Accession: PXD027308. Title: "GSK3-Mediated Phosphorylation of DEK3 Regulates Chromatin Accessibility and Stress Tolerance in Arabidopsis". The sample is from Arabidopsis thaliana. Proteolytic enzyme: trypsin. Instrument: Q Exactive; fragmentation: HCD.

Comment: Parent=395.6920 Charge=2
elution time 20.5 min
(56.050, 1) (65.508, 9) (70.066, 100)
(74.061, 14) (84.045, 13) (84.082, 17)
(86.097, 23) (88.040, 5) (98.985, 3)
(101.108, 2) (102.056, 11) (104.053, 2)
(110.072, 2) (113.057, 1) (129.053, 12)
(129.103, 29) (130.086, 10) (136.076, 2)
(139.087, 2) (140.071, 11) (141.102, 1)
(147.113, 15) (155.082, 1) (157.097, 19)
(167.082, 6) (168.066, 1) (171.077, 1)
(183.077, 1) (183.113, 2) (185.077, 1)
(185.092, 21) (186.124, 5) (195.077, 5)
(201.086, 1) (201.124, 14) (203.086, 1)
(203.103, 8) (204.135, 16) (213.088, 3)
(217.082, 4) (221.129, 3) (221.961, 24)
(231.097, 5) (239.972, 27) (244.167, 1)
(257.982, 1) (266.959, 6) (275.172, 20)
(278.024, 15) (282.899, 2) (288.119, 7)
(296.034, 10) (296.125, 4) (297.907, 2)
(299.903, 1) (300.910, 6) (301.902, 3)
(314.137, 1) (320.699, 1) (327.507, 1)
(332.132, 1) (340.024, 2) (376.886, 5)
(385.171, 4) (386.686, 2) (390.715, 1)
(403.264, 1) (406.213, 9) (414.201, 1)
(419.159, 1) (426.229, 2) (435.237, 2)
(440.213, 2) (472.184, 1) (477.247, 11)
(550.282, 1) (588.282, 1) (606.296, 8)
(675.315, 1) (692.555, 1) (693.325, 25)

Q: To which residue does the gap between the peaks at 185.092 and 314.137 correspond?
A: Gap 129.045: glutamate (E), residue mass 129.043.

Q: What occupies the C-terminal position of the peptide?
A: K = lysine.

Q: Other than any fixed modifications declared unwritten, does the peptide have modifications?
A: Modifications to report: none.

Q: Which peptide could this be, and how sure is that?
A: PSEAMAGK [very high]

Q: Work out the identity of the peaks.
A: 147.113 (y1), 204.135 (y2), 275.172 (y3), 406.213 (y4), 477.247 (y5), 606.296 (y6), 693.325 (y7), 185.092 (b2), 314.137 (b3), 385.171 (b4), 129.103 (y1-H2O), 130.086 (y1-NH3), 186.124 (y2-H2O), 588.282 (y6-H2O), 675.315 (y7-H2O), 167.082 (b2-H2O), 296.125 (b3-H2O), 157.097 (a2), 386.686 (prec-H2O++), 183.077 (int EA-H2O), 201.086 (int EA), 203.086 (int AM), 217.082 (int SE), 288.119 (int SEA), 419.159 (int SEAM), 70.066 (imm(P)), 84.045 (imm(E-H2O)), 84.082 (imm(K-NH3)), 101.108 (imm(K)), 102.056 (imm(E)), 104.053 (imm(M))